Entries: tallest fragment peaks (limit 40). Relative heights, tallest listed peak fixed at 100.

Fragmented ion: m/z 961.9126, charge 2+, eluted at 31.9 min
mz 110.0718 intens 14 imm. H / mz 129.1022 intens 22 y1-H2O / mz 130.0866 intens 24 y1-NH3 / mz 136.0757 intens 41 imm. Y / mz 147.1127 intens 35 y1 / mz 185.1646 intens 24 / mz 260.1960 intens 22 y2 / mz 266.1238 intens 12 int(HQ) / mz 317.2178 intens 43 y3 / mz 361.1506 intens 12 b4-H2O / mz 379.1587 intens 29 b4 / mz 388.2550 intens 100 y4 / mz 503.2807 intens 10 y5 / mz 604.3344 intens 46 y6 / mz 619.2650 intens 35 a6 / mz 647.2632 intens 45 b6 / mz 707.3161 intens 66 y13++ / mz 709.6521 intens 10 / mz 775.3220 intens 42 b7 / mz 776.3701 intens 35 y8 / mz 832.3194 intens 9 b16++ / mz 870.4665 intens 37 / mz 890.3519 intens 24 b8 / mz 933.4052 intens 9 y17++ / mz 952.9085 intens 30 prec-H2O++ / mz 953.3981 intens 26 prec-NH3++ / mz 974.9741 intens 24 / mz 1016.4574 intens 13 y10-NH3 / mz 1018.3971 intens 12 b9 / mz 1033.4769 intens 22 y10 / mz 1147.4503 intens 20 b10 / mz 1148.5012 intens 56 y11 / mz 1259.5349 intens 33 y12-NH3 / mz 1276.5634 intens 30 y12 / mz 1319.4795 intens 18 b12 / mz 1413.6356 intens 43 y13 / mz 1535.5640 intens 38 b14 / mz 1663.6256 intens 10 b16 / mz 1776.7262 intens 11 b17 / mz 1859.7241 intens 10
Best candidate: GGYTMHQDQEGDTDAGLK (prob. 0.99)
PTMs: none; Molecular formula: C78H119N23O32S; Calculated monoisotopic mass: 1921.8112 Da; Explained intensity: 91%; Source protein: Microtubule-associated protein tau (MAPT, P10636); Location: 27-44; Measured neutral mass: 1921.811 Da

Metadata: Species: Homo sapiens. Fragmentation method: HCD.